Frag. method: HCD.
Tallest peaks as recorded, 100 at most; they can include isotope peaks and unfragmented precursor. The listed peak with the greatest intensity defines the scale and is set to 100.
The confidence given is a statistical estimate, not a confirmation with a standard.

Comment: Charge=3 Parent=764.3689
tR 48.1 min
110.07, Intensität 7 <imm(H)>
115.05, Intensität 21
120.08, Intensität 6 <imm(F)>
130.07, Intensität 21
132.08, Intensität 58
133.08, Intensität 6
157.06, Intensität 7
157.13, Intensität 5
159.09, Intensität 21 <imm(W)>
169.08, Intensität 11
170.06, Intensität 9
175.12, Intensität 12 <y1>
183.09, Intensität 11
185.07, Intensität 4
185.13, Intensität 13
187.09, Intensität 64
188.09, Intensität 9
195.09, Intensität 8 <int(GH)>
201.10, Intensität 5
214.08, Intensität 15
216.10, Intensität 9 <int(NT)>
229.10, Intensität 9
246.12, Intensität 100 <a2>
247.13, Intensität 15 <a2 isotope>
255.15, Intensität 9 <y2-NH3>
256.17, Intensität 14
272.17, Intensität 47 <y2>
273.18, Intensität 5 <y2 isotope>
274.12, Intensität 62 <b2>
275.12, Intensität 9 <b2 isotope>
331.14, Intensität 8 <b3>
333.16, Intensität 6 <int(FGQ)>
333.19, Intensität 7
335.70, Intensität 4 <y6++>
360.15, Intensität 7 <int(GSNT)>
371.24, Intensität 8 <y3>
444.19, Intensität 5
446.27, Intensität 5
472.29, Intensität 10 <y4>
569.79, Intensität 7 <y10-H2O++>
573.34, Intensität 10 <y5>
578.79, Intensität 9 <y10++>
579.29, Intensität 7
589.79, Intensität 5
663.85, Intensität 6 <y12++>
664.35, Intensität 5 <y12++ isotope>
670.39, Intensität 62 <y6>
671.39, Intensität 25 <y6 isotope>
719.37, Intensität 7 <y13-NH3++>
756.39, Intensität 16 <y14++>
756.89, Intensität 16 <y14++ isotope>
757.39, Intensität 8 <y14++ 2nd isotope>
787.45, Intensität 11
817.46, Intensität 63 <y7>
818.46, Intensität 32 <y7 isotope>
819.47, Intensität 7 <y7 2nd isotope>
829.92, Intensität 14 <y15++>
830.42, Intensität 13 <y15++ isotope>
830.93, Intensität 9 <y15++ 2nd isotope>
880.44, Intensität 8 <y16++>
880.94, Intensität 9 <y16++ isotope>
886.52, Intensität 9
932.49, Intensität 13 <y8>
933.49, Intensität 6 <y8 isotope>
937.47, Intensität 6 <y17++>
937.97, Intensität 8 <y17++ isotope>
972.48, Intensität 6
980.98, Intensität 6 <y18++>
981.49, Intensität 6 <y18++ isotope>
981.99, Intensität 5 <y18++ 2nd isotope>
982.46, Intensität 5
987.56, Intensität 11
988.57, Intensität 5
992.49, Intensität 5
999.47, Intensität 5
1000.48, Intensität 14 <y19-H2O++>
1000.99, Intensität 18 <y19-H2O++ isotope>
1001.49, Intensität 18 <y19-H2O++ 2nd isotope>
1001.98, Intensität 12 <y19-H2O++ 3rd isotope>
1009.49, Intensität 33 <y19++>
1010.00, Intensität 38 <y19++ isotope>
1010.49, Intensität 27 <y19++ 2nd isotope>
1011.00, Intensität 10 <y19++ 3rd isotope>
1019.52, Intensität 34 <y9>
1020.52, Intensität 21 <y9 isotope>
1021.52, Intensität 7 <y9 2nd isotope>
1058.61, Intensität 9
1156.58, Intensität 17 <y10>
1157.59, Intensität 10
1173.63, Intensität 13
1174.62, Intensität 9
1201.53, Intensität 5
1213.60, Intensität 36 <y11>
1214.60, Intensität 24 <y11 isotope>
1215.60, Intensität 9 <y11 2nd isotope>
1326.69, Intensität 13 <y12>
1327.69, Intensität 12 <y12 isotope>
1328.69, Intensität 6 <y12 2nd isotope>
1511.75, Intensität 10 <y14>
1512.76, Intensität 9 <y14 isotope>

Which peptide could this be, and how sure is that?
* SWGSNTFGQLGHSDFPTTVPR | near certain

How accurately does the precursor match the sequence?
The m/z calculates to 764.3662, so the error is +3.6 ppm.

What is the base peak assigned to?
mz=246.12; ion=a2; description=the first 2 residues (SW), charge 1+, minus CO

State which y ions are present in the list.
y1, y2, y3, y4, y5, y6, y7, y8, y9, y10, y11, y12, y14, y15, y16, y17, y18 and y19.